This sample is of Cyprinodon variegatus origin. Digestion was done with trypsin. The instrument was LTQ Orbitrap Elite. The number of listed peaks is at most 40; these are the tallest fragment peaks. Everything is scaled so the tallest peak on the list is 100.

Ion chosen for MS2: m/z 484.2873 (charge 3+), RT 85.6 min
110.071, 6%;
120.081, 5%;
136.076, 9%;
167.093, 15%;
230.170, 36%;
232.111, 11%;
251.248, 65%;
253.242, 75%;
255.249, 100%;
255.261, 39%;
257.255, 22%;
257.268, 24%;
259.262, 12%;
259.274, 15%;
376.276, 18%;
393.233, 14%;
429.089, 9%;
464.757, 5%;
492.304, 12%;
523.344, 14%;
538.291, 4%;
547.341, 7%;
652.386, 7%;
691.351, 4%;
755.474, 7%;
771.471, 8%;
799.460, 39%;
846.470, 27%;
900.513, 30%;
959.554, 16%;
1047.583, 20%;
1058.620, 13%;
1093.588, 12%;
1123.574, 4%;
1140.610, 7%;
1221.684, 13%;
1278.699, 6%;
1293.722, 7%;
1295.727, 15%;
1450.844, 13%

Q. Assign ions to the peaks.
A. 110.071 -> imm. H, 120.081 -> imm. F, 136.076 -> imm. Y, 230.170 -> tag ion, 376.276 -> y1, 393.233 -> b1, 464.757 -> b5 2+, 492.304 -> b2, 523.344 -> y2, 538.291 -> b6 2+, 652.386 -> y3, 771.471 -> a4, 799.460 -> b4, 846.470 -> y4, 959.554 -> y5, 1058.620 -> y6, 1450.844 -> prec

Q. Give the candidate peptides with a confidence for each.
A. (tmt)-YVIH(cam)EFK(tmt)
Est. probability: 90%
Competing matches: none

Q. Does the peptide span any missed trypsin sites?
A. No missed cleavages.

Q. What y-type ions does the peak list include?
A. y1, y2, y3, y4, y5 and y6.

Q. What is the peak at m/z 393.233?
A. The ion observed at m/z 393.233 is b1. It represents the first residue (Y), charge 1+.